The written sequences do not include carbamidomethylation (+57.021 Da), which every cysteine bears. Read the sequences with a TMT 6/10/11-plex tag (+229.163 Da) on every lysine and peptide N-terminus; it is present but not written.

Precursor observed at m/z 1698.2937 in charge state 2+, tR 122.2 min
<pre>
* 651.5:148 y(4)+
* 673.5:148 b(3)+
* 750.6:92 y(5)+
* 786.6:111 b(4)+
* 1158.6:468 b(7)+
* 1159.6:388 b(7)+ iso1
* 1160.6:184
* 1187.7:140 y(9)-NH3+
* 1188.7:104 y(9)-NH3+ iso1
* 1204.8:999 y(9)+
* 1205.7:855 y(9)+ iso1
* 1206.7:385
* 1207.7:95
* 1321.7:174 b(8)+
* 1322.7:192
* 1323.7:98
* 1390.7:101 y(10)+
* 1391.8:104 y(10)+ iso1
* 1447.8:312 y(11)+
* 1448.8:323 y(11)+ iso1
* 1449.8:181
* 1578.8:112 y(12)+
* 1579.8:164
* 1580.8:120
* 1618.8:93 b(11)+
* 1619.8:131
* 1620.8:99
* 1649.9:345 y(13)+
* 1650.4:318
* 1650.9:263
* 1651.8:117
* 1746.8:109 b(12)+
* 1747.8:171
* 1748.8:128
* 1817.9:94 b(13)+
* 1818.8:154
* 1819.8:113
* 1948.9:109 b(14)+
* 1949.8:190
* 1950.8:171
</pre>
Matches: {"QWEICDD(-h2o)YPSLQAMGWPNNEVGSMK": 0.45, "QWEICD(-h2o)DYPSLQAMGWPNNEVGSMK": 0.40}
Taxon: Bos taurus | Measured neutral mass: 3394.573 Da

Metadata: Species in the dataset: Homo sapiens and Bos taurus. Digestion: trypsin. Fragmentation was carried out by CID, with Orbitrap Fusion Lumos as the instrument. Expect fragment mass errors of up to 0.5 m/z.